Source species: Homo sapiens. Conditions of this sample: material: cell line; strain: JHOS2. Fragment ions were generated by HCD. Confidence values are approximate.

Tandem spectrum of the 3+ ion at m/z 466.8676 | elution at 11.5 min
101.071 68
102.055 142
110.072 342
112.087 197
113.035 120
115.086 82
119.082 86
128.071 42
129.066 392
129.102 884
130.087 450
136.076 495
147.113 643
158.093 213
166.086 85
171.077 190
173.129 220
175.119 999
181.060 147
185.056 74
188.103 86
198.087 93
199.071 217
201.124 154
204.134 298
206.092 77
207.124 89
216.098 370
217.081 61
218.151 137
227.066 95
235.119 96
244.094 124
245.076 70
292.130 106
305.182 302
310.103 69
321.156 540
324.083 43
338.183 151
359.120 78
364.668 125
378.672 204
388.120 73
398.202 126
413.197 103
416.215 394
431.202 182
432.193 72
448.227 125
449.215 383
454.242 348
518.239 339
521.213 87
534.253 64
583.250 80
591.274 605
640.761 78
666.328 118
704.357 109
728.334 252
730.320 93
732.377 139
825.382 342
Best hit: TNEDNPHGNDSAK
Probability correct: 0.99
Monoisotopic mass: 1397.5807 Da | Precursor error: +0.2 ppm | Backbone bonds with an ion: 8 of 12 | Measured neutral mass: 1397.581 Da | Order not shown by the fragments: T1-N2, E3-N5, N9-D10
Ion assignments: 147.11 y1, 218.15 y2, 305.18 y3, 534.25 y5, 591.27 y6, 728.33 y7, 364.67 y7^2, 825.38 y8, 413.20 y8^2, 216.10 b2, 129.10 y1-H2O, 130.09 y1-NH3, 201.12 y2-NH3, 583.25 y11-H2O^2, 640.76 y12-NH3^2, 198.09 b2-H2O, 199.07 b2-NH3, 188.10 a2, 359.12 int. NED, 521.21 int. PHGND, 102.06 imm E, 110.07 imm H